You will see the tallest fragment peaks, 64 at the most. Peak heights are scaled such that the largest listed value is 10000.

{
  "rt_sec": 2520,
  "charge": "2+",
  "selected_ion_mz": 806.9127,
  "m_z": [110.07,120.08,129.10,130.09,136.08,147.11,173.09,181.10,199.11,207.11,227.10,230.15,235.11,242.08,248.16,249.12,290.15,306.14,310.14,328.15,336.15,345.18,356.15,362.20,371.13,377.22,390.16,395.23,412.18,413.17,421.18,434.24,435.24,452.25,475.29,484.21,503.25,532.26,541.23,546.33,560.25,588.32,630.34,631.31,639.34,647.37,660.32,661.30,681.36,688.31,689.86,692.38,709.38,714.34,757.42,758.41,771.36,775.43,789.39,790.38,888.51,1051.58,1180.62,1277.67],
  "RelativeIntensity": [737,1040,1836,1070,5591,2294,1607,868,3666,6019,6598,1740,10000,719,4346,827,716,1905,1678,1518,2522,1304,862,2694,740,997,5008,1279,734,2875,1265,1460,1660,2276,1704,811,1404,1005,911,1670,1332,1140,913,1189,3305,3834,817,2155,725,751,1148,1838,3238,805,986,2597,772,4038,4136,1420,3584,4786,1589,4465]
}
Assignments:
ion	m/z
y1 +K	147.11
y2 +T	248.16
y3 +N	362.20
y5 +AL	546.33
y6 +T	647.37
y7 +Q	775.43
y8 +I	888.51
y9 +Y	1051.58
y10 +E	1180.62
y11 +P	1277.67
y11++	639.34
y12++ +T	689.86
b2 +YA	235.11
b3 +T	336.15
y1-H2O	129.10
y1-NH3	130.09
y2-H2O	230.15
y3-NH3	345.18
y7-H2O	757.42
y7-NH3	758.41
a2	207.11
int AT	173.09
int TP-H2O	181.10
int TP	199.11
int PE	227.10
int TPE-H2O	310.14
int TPE	328.15
int PEY	390.16
int PEYI	503.25
int PEYIQ	631.31
imm Y	136.08
Potential peptides:
#1 YATPEYIQTALNTK: 99%
Theoretical neutral mass: 1611.8144 Da; Mass error: -2.2 ppm; Explained intensity: 68%; Cleavages seen: 11 of 13; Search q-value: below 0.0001

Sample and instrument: The digestion used trypsin. For these measurements the instrument was Q Exactive and fragmentation was done by HCD.